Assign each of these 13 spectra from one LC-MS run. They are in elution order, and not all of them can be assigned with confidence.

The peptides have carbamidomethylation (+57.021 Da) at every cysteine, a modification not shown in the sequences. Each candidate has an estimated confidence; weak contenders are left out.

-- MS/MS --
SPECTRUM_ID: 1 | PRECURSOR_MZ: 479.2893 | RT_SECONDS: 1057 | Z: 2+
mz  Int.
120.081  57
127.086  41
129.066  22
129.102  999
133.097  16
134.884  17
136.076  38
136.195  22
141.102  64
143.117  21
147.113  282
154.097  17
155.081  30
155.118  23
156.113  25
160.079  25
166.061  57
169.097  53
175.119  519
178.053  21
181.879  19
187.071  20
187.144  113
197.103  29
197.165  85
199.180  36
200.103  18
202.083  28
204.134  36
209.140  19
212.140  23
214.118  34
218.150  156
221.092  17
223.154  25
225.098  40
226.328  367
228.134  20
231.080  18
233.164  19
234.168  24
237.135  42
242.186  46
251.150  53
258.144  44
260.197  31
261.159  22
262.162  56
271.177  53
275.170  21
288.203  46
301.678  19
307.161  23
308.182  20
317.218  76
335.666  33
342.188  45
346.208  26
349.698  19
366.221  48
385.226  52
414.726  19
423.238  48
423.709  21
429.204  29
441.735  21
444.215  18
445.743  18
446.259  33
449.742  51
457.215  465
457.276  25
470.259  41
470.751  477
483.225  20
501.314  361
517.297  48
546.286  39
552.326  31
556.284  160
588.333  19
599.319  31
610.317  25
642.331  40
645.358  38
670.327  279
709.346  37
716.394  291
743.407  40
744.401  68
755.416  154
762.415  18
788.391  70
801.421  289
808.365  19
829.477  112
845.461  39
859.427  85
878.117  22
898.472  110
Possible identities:
  KIAQAEGLK (confidence 90%)
Precursor error: -1.5 ppm
Protein's organism: Rattus norvegicus
Explained peaks:
147.11	y1 +K
260.20	y2 +L
317.22	y3 +G
446.26	y4 +E
517.30	y5 +A
645.36	y6 +Q
716.39	y7 +A
829.48	y8 +I
242.19	b2 +KI
349.70	b7++
129.10	y1-H2O
212.14	b4-H2O++
Probably mixed in: RGGADVNIR (2+), giving y1 175.12, y2 288.20, b4 342.19, b5 457.22, y4 501.31, b6 556.28, b7 670.33, y7 744.40, y8 801.42

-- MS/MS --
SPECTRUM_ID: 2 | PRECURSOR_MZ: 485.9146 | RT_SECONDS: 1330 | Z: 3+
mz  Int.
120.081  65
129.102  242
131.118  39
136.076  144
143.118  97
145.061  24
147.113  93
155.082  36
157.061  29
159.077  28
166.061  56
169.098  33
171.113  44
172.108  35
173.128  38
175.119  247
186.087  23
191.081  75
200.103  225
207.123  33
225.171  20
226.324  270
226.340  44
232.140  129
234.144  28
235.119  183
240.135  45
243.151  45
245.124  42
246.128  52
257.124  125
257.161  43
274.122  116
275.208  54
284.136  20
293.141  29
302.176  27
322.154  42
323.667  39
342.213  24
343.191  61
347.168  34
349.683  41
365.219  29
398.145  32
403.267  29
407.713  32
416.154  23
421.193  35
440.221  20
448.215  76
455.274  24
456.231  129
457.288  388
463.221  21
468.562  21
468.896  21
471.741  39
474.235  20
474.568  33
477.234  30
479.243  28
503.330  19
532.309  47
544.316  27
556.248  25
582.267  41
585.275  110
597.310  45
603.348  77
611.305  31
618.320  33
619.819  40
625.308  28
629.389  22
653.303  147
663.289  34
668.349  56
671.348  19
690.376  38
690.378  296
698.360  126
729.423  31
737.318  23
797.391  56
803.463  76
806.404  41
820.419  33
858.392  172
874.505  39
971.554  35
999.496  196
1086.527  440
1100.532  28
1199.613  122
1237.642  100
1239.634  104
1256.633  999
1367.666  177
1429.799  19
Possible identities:
  AQGLSGQEAEGPRR (confidence 99%)
Precursor error: -0.4 ppm
Protein's organism: Rattus norvegicus
Explained peaks:
175.12	y1 +R
243.15	y4++ +GPR
343.19	y6++ +AE
407.71	y7++ +E
471.74	y8++ +Q
999.50	y9 +G
1086.53	y10 +S
1199.61	y11 +L
1256.63	y12 +G
200.10	b2 +AQ
257.12	b3 +G
597.31	y5-NH3
668.35	y6-NH3
797.39	y7-NH3
619.82	y12-H2O++
1367.67	y13-NH3
172.11	a2
Probably mixed in: PHSYPALSAEQKK (3+), giving y1 147.11, b2 235.12, y2 275.21, y3 403.27, y4 532.31, b5 582.27, y5 603.35, b6 653.30, y6 690.38, y7 803.46, y8 874.51, y9 971.55

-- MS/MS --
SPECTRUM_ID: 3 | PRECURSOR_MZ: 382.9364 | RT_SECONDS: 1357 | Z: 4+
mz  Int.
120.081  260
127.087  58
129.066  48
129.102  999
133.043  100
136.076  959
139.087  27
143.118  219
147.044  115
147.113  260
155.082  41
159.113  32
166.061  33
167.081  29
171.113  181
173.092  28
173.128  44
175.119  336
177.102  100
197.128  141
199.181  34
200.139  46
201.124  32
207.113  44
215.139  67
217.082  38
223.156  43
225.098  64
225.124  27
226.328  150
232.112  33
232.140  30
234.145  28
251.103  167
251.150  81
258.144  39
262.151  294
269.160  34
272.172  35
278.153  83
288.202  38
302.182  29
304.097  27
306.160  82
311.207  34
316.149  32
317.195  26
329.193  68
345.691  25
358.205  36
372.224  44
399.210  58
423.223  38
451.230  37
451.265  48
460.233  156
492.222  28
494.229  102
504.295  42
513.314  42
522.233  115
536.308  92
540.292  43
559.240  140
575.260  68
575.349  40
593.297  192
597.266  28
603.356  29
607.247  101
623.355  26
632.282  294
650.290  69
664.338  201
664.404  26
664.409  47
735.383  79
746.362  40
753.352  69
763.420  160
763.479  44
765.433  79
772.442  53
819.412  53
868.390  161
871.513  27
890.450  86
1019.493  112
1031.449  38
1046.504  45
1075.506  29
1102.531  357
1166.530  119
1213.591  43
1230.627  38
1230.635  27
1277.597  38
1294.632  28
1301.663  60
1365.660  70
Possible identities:
  YAKM[+15.9949]EAEREVMR (confidence 99%)
Precursor error: -0.6 ppm
Protein's organism: Rattus norvegicus
Explained peaks:
175.12	y1 +R
306.16	y2 +M
345.69	y5++ +REV
819.41	y6 +E
890.45	y7 +A
1019.49	y8 +E
1166.53	y9 +M[+15.9949]
1294.63	y10 +K
1365.66	y11 +A
1102.53	y9-CH4SO
575.26	y9-NH3++
1230.63	y10-CH4SO
1277.60	y10-NH3
1301.66	y11-CH4SO
492.22	b4-H2O
207.11	a2
136.08	imm. Y
Probably mixed in: MGDMGPR (2+), giving y2 272.17, b3 304.10, y3 329.19, y4 460.23, y6 632.28

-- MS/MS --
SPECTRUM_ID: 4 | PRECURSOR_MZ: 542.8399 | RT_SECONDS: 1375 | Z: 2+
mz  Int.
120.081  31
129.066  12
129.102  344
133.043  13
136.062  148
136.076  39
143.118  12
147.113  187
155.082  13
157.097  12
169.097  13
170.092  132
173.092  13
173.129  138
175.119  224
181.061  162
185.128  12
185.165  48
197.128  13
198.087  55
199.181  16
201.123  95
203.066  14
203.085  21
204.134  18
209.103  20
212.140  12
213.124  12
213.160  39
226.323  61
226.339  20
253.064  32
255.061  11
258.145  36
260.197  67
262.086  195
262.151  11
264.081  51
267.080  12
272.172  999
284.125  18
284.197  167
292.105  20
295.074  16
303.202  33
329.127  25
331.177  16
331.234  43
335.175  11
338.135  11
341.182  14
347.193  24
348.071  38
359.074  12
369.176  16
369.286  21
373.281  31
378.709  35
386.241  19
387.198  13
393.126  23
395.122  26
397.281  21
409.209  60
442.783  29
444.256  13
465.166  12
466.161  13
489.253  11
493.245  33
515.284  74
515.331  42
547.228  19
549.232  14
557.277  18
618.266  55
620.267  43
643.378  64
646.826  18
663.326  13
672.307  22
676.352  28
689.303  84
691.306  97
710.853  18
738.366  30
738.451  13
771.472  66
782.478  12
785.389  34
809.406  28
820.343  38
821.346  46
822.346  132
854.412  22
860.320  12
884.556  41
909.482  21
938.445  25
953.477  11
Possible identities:
  SLLKKPDGVK (confidence 90%)
Precursor error: +0.0 ppm
Protein's organism: Rattus norvegicus
Explained peaks:
147.11	y1 +K
303.20	y3 +GV
515.28	y5 +PD
258.15	y5++
643.38	y6 +K
771.47	y7 +K
386.24	y7++
884.56	y8 +L
442.78	y8++
201.12	b2 +SL
782.48	b7
129.10	y1-H2O
173.13	a2

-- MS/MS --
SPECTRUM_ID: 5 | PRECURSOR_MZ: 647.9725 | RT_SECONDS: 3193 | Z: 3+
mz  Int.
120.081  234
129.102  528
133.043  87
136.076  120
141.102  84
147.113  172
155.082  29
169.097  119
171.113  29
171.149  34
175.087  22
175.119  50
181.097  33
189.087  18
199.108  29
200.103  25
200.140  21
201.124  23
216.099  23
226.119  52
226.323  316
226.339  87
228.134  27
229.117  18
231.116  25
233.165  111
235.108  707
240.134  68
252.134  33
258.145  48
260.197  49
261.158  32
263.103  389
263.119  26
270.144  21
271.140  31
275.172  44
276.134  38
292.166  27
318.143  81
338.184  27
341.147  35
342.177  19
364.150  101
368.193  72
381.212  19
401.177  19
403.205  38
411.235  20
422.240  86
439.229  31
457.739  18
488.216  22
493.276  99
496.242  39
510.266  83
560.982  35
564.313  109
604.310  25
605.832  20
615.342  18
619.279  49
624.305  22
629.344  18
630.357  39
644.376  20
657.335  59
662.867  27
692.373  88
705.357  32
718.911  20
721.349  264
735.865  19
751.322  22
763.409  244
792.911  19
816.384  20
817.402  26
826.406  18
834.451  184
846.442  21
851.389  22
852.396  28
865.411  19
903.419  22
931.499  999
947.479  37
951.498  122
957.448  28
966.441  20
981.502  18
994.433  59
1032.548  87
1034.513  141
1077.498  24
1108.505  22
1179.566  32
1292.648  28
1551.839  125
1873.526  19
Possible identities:
  AKEFGATECINPQDFSK (confidence 90%)
Precursor error: +0.9 ppm
Explained peaks:
147.11	y1 +K
381.21	y3 +FS
496.24	y4 +D
624.31	y5 +Q
721.35	y6 +P
1108.51	y9 +CIN
619.28	y10++ +E
200.14	b2 +AK
604.31	b6
705.36	b7 +T
994.43	b9 +EC
129.10	y1-H2O
816.38	b8-H2O
966.44	a9
120.08	imm. F
133.04	imm. C(cam)

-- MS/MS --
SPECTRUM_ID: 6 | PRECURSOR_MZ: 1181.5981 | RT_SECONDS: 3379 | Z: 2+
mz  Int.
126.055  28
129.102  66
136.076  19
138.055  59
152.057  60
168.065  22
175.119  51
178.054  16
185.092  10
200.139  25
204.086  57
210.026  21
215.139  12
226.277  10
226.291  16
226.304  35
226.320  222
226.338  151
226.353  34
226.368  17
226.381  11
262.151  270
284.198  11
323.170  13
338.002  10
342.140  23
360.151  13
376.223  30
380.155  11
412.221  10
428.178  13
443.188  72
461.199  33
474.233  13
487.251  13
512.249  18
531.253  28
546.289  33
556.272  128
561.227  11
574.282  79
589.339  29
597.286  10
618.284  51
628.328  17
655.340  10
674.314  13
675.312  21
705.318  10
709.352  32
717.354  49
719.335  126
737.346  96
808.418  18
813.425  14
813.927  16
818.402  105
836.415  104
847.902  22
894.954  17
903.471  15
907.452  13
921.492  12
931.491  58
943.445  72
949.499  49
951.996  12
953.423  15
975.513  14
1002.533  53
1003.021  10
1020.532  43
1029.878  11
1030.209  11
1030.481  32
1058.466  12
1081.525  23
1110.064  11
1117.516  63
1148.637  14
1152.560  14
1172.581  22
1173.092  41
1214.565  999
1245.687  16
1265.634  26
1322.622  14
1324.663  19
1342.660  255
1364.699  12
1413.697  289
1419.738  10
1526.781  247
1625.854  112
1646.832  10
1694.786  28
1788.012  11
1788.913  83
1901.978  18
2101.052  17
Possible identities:
  SGGGTTLYVLAKPSSPEVSGPDSR (confidence 99%)
Precursor error: +0.2 ppm
Protein's organism: Rattus norvegicus
Explained peaks:
175.12	y1 +R
262.15	y2 +S
474.23	y4 +PD
531.25	y5 +G
618.28	y6 +S
717.35	y7 +V
943.45	y9 +PE
1030.48	y10 +S
1117.52	y11 +S
1214.57	y12 +P
1342.66	y13 +K
1413.70	y14 +A
1526.78	y15 +L
1625.85	y16 +V
813.43	y16++
1788.91	y17 +Y
894.95	y17++
360.15	b5
461.20	b6 +T
574.28	b7 +L
737.35	b8 +Y
836.42	b9 +V
949.50	b10 +L
1020.53	b11 +A
1148.64	b12 +K
1245.69	b13 +P
1419.74	b15 +SS
2101.05	b22
342.14	b5-H2O
443.19	b6-H2O
556.27	b7-H2O
719.34	b8-H2O
818.40	b9-H2O
931.49	b10-H2O
1002.53	b11-H2O
546.29	a7
709.35	a8
808.42	a9
1173.09	prec-NH3++
185.09	internal-PS
200.14	internal-AK
215.14	internal-TL
284.20	internal-VLA
376.22	internal-LYV
597.29	internal-PSSPEV
136.08	imm. Y
813.93	y16++ 13C

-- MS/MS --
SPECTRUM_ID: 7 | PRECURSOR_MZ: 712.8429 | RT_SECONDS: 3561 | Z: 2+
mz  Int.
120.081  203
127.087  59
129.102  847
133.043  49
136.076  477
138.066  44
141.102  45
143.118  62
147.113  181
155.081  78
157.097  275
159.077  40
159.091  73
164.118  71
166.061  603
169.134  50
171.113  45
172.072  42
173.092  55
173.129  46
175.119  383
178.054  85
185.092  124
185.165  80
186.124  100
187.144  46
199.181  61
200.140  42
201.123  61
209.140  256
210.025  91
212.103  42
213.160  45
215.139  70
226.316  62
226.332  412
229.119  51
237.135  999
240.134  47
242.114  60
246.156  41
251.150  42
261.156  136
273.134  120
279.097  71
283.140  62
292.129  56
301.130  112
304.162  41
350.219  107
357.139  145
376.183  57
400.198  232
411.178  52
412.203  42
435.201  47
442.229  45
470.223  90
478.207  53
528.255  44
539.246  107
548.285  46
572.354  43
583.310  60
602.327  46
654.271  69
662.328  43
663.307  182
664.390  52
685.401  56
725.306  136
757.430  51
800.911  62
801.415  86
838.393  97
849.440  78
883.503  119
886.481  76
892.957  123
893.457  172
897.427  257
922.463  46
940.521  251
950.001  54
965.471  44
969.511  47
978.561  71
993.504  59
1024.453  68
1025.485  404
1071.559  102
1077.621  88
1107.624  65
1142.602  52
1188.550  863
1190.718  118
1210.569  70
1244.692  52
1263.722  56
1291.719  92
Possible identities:
  VHYQWYLMER (confidence 99%)
Precursor error: +0.4 ppm
Explained peaks:
175.12	y1 +R
304.16	y2 +E
435.20	y3 +M
548.29	y4 +L
897.43	y6 +WY
1025.49	y7 +Q
1188.55	y8 +Y
663.31	y9++ +H
237.14	b2 +VH
400.20	b3 +Y
528.26	b4 +Q
209.14	a2
478.21	internal-YQW
136.08	imm. Y
159.09	imm. W
Probably mixed in: SPGQLQRPTGVAVHPSGDIIIADYDNK (4+), giving y1 147.11, b2 185.09, b3 242.11, y2 261.16, y3 376.18, y4 539.25, y5 654.27, y6 725.31, y7 838.39

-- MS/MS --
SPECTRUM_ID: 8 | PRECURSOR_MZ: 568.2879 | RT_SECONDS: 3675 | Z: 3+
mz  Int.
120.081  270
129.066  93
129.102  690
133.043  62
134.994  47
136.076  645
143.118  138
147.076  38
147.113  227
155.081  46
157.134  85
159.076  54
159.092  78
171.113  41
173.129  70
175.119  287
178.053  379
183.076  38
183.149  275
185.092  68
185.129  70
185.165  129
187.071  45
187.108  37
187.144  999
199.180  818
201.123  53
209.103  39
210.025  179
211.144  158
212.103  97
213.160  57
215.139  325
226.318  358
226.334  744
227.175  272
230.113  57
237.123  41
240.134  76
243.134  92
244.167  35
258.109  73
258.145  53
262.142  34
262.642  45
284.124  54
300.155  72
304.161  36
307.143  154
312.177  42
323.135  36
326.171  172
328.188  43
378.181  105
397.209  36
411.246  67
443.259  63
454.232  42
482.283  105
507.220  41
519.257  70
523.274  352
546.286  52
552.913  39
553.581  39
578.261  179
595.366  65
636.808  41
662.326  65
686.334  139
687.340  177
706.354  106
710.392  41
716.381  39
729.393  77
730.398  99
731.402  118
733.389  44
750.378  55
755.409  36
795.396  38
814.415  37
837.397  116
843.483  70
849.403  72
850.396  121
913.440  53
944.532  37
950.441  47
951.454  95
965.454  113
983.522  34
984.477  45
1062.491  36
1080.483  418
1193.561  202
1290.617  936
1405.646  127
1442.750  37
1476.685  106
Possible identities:
  ILADPLDQMKAEACK (confidence 99%)
Precursor error: -0.6 ppm
Protein's organism: Rattus norvegicus
Explained peaks:
147.11	y1 +K
307.14	y2 +C
378.18	y3 +A
507.22	y4 +E
578.26	y5 +A
706.35	y6 +K
837.40	y7 +M
965.45	y8 +Q
1080.48	y9 +D
1193.56	y10 +L
1290.62	y11 +P
1405.65	y12 +D
1476.69	y13 +A
227.18	b2 +IL
129.10	y1-H2O
636.81	y11-H2O++
199.18	a2
284.12	internal-ADP
300.16	internal-LAD
326.17	internal-DPL
397.21	internal-LADP
454.23	internal-PLDQ
133.04	imm. C(cam)
Probably mixed in: LEQEHLLEDIAHVR (3+), giving y1 175.12, b2 243.13, y3 411.25, y4 482.28, y5 595.37, y6 710.39, b6 750.38

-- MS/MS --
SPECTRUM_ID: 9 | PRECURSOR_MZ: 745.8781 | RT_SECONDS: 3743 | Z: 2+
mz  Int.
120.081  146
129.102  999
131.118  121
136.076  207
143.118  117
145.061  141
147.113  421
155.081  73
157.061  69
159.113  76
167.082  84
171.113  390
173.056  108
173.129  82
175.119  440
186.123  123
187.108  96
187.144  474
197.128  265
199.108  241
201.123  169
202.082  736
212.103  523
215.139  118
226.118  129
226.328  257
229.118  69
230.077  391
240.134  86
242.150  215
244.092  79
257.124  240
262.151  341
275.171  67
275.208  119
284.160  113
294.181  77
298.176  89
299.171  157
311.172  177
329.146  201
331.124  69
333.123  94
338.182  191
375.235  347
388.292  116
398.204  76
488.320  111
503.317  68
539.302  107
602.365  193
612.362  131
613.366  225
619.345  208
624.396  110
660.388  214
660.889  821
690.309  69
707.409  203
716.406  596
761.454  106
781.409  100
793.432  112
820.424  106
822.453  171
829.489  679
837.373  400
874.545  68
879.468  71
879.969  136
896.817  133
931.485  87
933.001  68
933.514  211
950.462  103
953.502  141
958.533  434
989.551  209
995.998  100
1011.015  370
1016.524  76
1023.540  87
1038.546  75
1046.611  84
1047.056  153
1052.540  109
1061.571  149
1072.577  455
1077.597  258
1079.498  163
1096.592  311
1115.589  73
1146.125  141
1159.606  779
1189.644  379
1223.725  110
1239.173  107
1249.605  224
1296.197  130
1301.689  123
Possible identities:
  LQGIEIPEGTDYR (confidence 90%)
Precursor error: +0.3 ppm
Protein's organism: Rattus norvegicus
Explained peaks:
175.12	y1 +R
338.18	y2 +Y
837.37	y7
950.46	y8 +I
1079.50	y9 +E
1249.61	y11 +GI
242.15	b2 +LQ
299.17	b3 +G
1038.55	b10
136.08	imm. Y

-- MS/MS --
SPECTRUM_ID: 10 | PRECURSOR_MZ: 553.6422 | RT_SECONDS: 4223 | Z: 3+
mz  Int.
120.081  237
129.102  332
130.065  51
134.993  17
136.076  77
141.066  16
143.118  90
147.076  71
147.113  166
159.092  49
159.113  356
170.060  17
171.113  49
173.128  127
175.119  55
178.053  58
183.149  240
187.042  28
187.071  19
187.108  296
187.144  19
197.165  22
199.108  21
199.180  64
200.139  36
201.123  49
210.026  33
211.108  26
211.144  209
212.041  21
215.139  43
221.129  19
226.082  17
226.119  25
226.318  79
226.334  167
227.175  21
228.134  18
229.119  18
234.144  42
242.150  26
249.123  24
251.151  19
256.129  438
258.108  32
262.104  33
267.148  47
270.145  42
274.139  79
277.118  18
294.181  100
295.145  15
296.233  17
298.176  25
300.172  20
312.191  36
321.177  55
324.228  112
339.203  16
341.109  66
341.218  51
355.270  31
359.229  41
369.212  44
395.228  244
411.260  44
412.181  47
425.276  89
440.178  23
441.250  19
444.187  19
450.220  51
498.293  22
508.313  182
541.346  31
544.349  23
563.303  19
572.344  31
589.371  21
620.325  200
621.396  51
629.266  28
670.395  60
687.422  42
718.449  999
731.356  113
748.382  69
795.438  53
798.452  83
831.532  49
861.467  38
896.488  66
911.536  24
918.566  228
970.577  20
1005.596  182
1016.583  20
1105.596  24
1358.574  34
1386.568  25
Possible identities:
  KLLWEQLQGLESSK (confidence 90%)
Precursor error: +0.5 ppm
Protein's organism: Rattus norvegicus
Explained peaks:
147.11	y1 +K
234.14	y2 +S
321.18	y3 +S
450.22	y4 +E
563.30	y5 +L
620.33	y6 +G
748.38	y7 +Q
861.47	y8 +L
355.27	b3 +KLL
541.35	b4 +W
670.40	b5 +E
798.45	b6 +Q
911.54	b7 +L
129.10	y1-H2O
731.36	y7-NH3
159.09	imm. W
Probably mixed in: VSSLPIITFK (2+), giving b2 187.11, b3 274.14, y2 294.18, y3 395.23, y4 508.31, y5 621.40, y6 718.45, y7 831.53, y8 918.57, y9 1005.60

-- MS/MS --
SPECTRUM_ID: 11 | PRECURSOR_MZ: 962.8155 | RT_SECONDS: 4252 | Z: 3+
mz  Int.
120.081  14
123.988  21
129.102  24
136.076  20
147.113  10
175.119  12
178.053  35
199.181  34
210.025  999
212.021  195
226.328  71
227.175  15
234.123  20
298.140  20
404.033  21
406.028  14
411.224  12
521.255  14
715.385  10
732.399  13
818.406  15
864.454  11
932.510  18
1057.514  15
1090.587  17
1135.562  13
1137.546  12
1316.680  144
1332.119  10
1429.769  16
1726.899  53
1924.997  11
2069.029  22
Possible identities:
  NFGEEKIPQSHIQQICETILTSGEK (confidence 60%)
  something else (confidence 40%)
Explained peaks:
147.11	y1 +K
521.26	y5
1137.55	y10
2069.03	y18
818.41	b7
129.10	y1-H2O
234.12	a2
120.08	imm. F
Probably mixed in: LIDDYGVEEEPAELPEGTSLTVDNKR (3+), giving y1 175.12, b2 227.18, y6 732.40, y8 932.51, y10 1090.59, y12 1316.68, y13 1429.77, y16 1726.90

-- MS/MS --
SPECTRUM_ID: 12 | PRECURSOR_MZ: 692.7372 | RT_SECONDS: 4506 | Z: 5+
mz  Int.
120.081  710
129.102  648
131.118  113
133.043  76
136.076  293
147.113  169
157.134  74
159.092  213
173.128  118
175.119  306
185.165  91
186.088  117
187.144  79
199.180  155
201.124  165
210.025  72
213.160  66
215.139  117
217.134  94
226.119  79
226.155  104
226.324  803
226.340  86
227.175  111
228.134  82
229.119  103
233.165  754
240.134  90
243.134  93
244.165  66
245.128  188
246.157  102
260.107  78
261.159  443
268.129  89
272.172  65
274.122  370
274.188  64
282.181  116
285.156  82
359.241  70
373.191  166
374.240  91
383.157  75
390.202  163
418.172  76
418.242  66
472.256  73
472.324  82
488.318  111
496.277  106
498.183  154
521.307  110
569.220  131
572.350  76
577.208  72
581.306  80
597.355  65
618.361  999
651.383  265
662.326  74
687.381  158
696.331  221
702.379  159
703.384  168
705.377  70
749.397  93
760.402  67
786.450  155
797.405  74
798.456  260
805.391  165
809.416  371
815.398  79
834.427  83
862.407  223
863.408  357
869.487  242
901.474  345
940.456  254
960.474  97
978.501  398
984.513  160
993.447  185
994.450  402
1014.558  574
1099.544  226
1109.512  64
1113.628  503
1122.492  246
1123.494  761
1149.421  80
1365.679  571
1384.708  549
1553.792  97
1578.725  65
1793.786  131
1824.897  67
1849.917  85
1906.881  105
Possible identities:
  IKQHLENDPGSNEDTDIPKGYMDLMPFINK (confidence 90%)
Precursor error: +0.3 ppm
Protein's organism: Rattus norvegicus
Explained peaks:
147.11	y1 +K
261.16	y2 +N
374.24	y3 +I
521.31	y4 +F
618.36	y5 +P
749.40	y6 +M
1553.79	y13
978.50	b8
1793.79	b16
1906.88	b17 +I
129.10	y1-H2O
120.08	imm. F
136.08	imm. Y
Probably mixed in: FLEMCDDLLAR (2+), giving y1 175.12, y2 246.16, y3 359.24, b3 390.20, y4 472.32, y6 702.38, y7 862.41, y8 993.45, y9 1122.49

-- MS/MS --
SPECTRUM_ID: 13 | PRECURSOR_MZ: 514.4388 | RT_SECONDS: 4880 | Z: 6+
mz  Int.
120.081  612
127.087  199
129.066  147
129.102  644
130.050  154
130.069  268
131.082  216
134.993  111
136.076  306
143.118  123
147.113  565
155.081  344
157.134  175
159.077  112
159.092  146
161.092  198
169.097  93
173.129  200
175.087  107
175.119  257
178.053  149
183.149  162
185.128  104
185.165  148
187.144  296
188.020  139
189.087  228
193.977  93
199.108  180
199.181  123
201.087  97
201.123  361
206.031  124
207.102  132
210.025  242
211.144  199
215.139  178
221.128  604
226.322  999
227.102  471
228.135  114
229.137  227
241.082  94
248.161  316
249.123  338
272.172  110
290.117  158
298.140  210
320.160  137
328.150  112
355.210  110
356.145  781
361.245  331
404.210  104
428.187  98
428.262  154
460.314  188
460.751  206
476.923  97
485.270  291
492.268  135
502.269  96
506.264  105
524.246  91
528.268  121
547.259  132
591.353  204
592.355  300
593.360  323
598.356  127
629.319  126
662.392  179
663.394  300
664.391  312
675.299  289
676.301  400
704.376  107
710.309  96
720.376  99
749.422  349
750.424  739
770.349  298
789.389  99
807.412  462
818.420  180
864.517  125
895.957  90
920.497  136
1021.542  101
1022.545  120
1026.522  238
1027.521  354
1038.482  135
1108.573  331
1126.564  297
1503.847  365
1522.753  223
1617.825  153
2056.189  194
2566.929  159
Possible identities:
  KVADALTNAASHLDDLPGALSTLSDLHAHK (confidence 90%)
Precursor error: +0.0 ppm
Explained peaks:
147.11	y1 +K
355.21	y3 +AH
492.27	y4 +H
720.38	y6 +DL
807.41	y7 +S
404.21	y7++
920.50	y8 +L
460.75	y8++
1021.54	y9 +T
1108.57	y10 +S
485.27	b5
598.36	b6 +L
1522.75	b15
818.42	b16++ +L
129.10	y1-H2O
502.27	y9-H2O++
1126.56	y22-NH3++
211.14	b2-NH3
199.11	b4-NH3++
1617.83	b16-H2O
1022.55	y9 13C
Probably mixed in: TFAPEEISAMVLTK (3+), giving y2 248.16, b2 249.12, b3 320.16, y3 361.25, y4 460.31, y5 591.35, y6 662.39, b6 675.30, y7 749.42

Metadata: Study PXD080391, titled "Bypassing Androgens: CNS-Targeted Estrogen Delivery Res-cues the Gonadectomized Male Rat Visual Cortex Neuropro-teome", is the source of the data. Source organism: Rattus norvegicus. Visual cortex homogenized in 8 M urea, reduced, alkylated, trypsin digested, C18 cleanup; nanoLC on PepMap Neo C18 with Orbitrap Exploris 480, positive mode, DDA (90 min gradient) and DIA (60 min, variable 8 m/z windows). Sample details: strain: Brown Norway; material: visual cortex. Proteins were proteolysed with trypsin. Instrument for these spectra: Orbitrap Exploris 480.